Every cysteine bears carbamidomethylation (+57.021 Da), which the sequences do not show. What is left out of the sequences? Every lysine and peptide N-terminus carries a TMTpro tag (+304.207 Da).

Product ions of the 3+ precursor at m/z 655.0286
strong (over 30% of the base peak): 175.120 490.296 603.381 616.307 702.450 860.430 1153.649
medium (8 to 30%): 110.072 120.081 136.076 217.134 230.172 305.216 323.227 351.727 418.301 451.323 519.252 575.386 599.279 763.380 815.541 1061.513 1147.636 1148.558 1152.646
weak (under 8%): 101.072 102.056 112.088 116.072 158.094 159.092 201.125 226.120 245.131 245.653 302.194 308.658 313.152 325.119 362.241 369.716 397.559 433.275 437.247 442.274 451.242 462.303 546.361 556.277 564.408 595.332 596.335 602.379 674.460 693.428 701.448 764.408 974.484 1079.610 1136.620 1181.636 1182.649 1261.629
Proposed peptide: GQLVLSSNPFPGASER
Probability correct: 0.99
Runners-up: none
Elemental formula: C80[13C]7H140N22[15N]2O27 | Precursor error: +7.3 ppm | Share of listed intensity explained: 67% | Bonds covered: 12 of 15 | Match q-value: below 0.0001 | Organism: Mus musculus | Neutral mass: 1962.064 Da
What each peak is: 101.07: imm Q | 102.06: imm E | 112.09: imm R-NH3 | 120.08: imm F | 158.09: y1-NH3 | 175.12: y1 | 201.13: int LS | 217.13: int PF-CO | 226.12: int PGA | 245.13: int PF | 305.22: tag ion | 308.66: y6++ | 313.15: int PGAS | 362.24: b1 | 462.30: a2 | 490.30: b2 | 519.25: y5 | 575.39: a3 | 599.28: y6-NH3 | 603.38: b3 | 616.31: y6 | 674.46: a4 | 702.45: b4 | 763.38: y7 | 815.54: b5 | 860.43: y8 | 974.48: y9 | 1061.51: y10 | 1148.56: y11 | 1261.63: y12

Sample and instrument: organism=Mus musculus. Recorded for this sample: material: medial prefrontal cortex. Enzymatic digestion was performed using trypsin. MS used: Orbitrap Fusion Lumos.